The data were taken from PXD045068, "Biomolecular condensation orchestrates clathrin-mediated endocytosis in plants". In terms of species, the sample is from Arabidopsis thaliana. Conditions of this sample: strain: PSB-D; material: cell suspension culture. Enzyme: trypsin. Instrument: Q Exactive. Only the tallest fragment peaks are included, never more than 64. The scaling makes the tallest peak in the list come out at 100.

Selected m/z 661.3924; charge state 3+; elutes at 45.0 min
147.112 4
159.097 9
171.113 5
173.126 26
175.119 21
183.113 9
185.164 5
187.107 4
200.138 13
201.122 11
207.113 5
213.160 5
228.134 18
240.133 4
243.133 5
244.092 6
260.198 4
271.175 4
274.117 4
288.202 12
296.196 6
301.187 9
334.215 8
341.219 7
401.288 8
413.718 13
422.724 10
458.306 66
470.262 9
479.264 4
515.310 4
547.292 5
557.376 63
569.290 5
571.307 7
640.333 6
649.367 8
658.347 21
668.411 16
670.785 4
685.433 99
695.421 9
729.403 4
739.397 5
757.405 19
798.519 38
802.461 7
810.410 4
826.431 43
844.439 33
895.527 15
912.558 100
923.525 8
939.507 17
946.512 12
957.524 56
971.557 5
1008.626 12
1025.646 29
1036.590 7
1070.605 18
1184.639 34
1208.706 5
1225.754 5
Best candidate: KEAELSVSLLNIQVGLIR
Conf.: almost certain
Other contenders: none in contention
Mods: none
Elemental formula: C88H156N24O27
Theoretical neutral mass: 1981.1572 Da
Precursor mass error: -0.9 ppm
Explained intensity: 87%
Bond coverage: 13 of 17
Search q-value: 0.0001
Matched peaks:
m/z 912.558: y8
m/z 685.433: y6
m/z 458.306: y4
m/z 557.376: y5
m/z 957.524: b9
m/z 826.431: b8-H2O
m/z 798.519: y7
m/z 1184.639: b11
m/z 844.439: b8
m/z 1025.646: y9
m/z 173.126: int LS-CO
m/z 175.119: y1
m/z 658.347: b6
m/z 757.405: b7
m/z 228.134: int LN
m/z 1070.605: b10
m/z 939.507: b9-H2O
m/z 668.411: y6-NH3
m/z 895.527: y8-NH3
m/z 200.138: int LN-CO
m/z 413.718: b8-H2O++
m/z 288.202: y2
m/z 1008.626: y9-NH3
m/z 201.122: int LS
m/z 422.724: b8++
m/z 470.262: b9-H2O++
m/z 183.113: int LS-H2O
m/z 301.187: a3
m/z 401.288: y3
m/z 649.367: b12++
m/z 571.307: b5
m/z 341.219: int LLN
m/z 640.333: b6-H2O
m/z 171.113: int GL
m/z 243.133: int EL
m/z 739.397: b7-H2O
m/z 1225.754: y11
m/z 271.175: y2-NH3
m/z 479.264: b9++
m/z 187.107: int SV
m/z 240.133: b2-H2O